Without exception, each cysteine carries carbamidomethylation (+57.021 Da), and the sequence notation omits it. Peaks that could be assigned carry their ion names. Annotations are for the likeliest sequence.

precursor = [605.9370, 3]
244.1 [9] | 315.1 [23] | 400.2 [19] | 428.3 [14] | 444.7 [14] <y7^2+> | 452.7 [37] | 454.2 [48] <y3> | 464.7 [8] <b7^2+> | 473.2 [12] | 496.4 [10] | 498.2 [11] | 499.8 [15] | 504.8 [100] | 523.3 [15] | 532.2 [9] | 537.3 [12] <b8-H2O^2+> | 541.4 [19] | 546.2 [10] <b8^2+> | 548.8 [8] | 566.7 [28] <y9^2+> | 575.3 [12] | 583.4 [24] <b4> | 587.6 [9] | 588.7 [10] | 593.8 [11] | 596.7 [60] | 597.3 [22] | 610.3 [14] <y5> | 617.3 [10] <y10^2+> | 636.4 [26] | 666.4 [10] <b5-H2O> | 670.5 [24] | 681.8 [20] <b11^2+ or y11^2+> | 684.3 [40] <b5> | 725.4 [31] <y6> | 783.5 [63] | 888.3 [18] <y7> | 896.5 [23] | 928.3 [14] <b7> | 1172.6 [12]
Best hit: YQYQTPFYDGVFCK (99%)
Chemical formula: C86H114N18O24S | Monoisotopic mass: 1814.7974 Da | Share of listed intensity explained: 34% | Bonds covered: 6 of 13 | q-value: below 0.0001 | Source protein: Uncharacterized protein (AB1Y20_020855, A0AB34JUR4) | Protein positions: 473-486 | Species: Prymnesium parvum | Precursor neutral mass: 1814.789 Da | Residues the ladder does not order: Y1-Q4, P6-F7, G10-V11, F12-K14

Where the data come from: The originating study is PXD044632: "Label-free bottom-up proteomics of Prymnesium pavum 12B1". Organism: Prymnesium parvum. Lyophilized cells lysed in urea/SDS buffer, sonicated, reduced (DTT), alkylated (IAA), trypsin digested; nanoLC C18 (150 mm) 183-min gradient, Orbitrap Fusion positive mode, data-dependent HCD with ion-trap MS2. Sample details: strain: 12B1; material: lyophilized cell pellet; extract: tryptic peptides (urea/SDS lysate). Protein digestion was performed with trypsin. Instrument = Orbitrap Fusion; fragmentation = CID. The fragment scans are low resolution (about ±0.5 m/z).